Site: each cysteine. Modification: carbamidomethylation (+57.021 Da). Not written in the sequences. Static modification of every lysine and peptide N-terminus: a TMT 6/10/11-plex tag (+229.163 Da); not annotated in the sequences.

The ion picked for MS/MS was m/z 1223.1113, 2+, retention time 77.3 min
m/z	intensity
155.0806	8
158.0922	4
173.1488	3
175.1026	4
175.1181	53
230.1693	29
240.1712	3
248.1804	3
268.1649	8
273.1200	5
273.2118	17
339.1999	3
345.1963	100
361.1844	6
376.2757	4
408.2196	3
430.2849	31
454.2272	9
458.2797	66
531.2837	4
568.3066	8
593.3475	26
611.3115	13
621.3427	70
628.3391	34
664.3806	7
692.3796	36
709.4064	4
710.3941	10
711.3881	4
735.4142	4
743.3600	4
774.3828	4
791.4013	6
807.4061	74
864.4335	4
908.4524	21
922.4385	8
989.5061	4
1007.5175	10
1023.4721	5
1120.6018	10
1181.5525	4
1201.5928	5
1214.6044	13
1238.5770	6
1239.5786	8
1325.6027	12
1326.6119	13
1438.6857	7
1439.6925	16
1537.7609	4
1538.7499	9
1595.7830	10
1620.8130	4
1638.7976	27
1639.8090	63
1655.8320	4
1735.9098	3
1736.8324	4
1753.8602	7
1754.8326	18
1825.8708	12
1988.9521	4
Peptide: DLYAN[Deamidated]TVLSGGTTMYPGIADR (0.50); alternatively DLYAN[Deamidated]TVLSGGTTMYPGLADR (0.50)
The I/L forms fit the peaks equally well.
Neutral mass: 2444.208 Da
What each peak is, taking the likeliest candidate:
155.0806	8	int PG
158.0922	4	y1-NH3+
173.1488	3	n/a
175.1026	4	n/a
175.1181	53	y1+
230.1693	29	whole tag
240.1712	3	n/a
248.1804	3	n/a
268.1649	8	int PGI
273.1200	5	y2-NH3+
273.2118	17	n/a
339.1999	3	int PGIA
345.1963	100	b1+
361.1844	6	y3+
376.2757	4	n/a
408.2196	3	n/a
430.2849	31	a2+
454.2272	9	int PGIAD
458.2797	66	b2+
531.2837	4	y5+
568.3066	8	n/a
593.3475	26	a3+
611.3115	13	y6-NH3+
621.3427	70	b3+
628.3391	34	y6+
664.3806	7	a4+
692.3796	36	b4+
709.4064	4	n/a
710.3941	10	n/a
711.3881	4	n/a
735.4142	4	n/a
743.3600	4	n/a
774.3828	4	y7-NH3+
791.4013	6	y7+
807.4061	74	b5+
864.4335	4	n/a
908.4524	21	b6+
922.4385	8	y8+
989.5061	4	b7-H2O+
1007.5175	10	b7+
1023.4721	5	n/a
1120.6018	10	b8+
1181.5525	4	y11+
1201.5928	5	n/a
1214.6044	13	precursor-NH3++
1238.5770	6	y12+
1239.5786	8	y12+ M+1
1325.6027	12	y13+
1326.6119	13	y13+ M+1
1438.6857	7	y14+
1439.6925	16	n/a
1537.7609	4	y15+
1538.7499	9	n/a
1595.7830	10	n/a
1620.8130	4	y16-H2O+
1638.7976	27	y16+
1639.8090	63	n/a
1655.8320	4	n/a
1735.9098	3	n/a
1736.8324	4	n/a
1753.8602	7	n/a
1754.8326	18	n/a
1825.8708	12	n/a
1988.9521	4	n/a

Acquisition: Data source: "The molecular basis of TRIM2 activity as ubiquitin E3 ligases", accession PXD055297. Species in the dataset: Homo sapiens and Mus musculus. Recorded for this sample: method: TMT isobaric labelling, high pH reversed-phase fractionation, nanoLC-MS/MS DDA; fraction: fraction 10. Digestion protease: trypsin. Ion dissociation was performed by HCD.